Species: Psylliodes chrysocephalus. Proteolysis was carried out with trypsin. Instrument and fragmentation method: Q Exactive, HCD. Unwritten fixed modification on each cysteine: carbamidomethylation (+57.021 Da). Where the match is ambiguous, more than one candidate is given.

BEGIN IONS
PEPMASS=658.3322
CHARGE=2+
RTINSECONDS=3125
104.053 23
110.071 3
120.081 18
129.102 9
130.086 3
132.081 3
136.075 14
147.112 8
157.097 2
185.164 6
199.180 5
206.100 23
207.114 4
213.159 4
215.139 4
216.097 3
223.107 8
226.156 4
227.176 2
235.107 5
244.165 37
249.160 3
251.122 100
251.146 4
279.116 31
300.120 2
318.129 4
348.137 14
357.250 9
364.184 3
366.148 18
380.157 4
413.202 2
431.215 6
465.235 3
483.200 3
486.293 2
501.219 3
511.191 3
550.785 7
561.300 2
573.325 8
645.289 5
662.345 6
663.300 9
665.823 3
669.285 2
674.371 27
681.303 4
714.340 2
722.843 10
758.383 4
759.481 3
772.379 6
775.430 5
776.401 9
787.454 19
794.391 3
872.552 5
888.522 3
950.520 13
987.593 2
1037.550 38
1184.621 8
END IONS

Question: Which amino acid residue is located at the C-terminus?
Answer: Residue: lysine (K).

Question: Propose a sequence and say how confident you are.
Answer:
1) MFSYITSELPK 99%

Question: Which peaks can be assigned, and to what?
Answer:
- 147.112: y1
- 244.165: y2
- 357.250: y3
- 486.293: y4
- 573.325: y5
- 674.371: y6
- 787.454: y7
- 950.520: y8
- 1037.550: y9
- 1184.621: y10
- 279.116: b2
- 366.148: b3
- 129.102: y1-H2O
- 130.086: y1-NH3
- 226.156: y2-H2O
- 348.137: b3-H2O
- 251.122: a2
- 207.114: int FS-CO
- 215.139: int IT
- 235.107: int FS
- 300.120: int TSE-H2O
- 318.129: int TSE
- 364.184: int SYI
- 431.215: int ITSE
- 465.235: int SYIT
- 104.053: imm M
- 120.081: imm F
- 136.075: imm Y

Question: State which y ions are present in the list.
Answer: y1, y2, y3, y4, y5, y6, y7, y8, y9 and y10.

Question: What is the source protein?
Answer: S-formylglutathione hydrolase (PSYICH_LOCUS8679, A0A9P0D085), residues 121 to 131.

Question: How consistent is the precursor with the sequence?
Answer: The deviation from the calculated m/z of 658.3338 is -2.4 ppm.

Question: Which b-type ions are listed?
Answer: b2 and b3.